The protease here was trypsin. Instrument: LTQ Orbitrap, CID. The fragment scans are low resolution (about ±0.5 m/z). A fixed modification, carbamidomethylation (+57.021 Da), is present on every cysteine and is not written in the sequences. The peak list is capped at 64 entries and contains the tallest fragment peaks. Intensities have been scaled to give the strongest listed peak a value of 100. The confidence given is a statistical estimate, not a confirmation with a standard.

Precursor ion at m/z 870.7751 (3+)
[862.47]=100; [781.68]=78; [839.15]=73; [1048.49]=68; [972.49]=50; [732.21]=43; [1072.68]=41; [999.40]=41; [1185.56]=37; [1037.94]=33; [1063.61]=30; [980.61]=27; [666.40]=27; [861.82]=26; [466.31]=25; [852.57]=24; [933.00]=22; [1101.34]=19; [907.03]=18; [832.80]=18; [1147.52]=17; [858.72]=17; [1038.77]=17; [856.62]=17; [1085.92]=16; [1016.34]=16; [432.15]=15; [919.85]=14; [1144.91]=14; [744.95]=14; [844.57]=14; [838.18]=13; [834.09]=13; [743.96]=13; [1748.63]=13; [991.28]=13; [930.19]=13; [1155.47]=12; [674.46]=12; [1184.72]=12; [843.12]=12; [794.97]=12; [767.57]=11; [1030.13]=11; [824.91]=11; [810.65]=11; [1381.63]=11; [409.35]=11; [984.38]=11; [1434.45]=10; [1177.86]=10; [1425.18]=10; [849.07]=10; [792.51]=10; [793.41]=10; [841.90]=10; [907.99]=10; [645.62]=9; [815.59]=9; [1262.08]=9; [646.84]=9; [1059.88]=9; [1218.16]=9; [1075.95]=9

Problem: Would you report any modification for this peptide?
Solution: None to report.

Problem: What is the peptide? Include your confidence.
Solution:
  AALMGKDQLAWYDVDAPVSLGSFR: 99%

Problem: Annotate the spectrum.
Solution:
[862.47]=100 [y8]; [781.68]=78 [b14²⁺]; [839.15]=73 [b15²⁺]; [1048.49]=68 [y10]; [972.49]=50 [?]; [732.21]=43 [b13²⁺]; [1072.68]=41 [b20²⁺]; [999.40]=41 [b10]; [1185.56]=37 [b11]; [1037.94]=33 [?]; [1063.61]=30 [?]; [980.61]=27 [?]; [666.40]=27 [y6]; [861.82]=26 [?]; [466.31]=25 [y4]; [852.57]=24 [?]; [933.00]=22 [?]; [1101.34]=19 [?]; [907.03]=18 [?]; [832.80]=18 [?]; [1147.52]=17 [y11]; [858.72]=17 [?]; [1038.77]=17 [?]; [856.62]=17 [?]; [1085.92]=16 [?]; [1016.34]=16 [b19²⁺]; [432.15]=15 [?]; [919.85]=14 [?]; [1144.91]=14 [b22²⁺]; [744.95]=14 [?]; [844.57]=14 [?]; [838.18]=13 [?]; [834.09]=13 [?]; [743.96]=13 [?]; [1748.63]=13 [?]; [991.28]=13 [?]; [930.19]=13 [?]; [1155.47]=12 [?]; [674.46]=12 [?]; [1184.72]=12 [?]; [843.12]=12 [?]; [794.97]=12 [?]; [767.57]=11 [?]; [1030.13]=11 [?]; [824.91]=11 [?]; [810.65]=11 [?]; [1381.63]=11 [?]; [409.35]=11 [?]; [984.38]=11 [?]; [1434.45]=10 [?]; [1177.86]=10 [?]; [1425.18]=10 [?]; [849.07]=10 [?]; [792.51]=10 [?]; [793.41]=10 [?]; [841.90]=10 [y15²⁺]; [907.99]=10 [?]; [645.62]=9 [?]; [815.59]=9 [?]; [1262.08]=9 [?]; [646.84]=9 [?]; [1059.88]=9 [?]; [1218.16]=9 [?]; [1075.95]=9 [?]

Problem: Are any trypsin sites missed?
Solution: 1, on the C-terminal side of K6.

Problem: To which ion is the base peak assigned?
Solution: The peak at m/z 862.47 is the ion y8, which here means the last 8 residues (PVSLGSFR), charge 1+.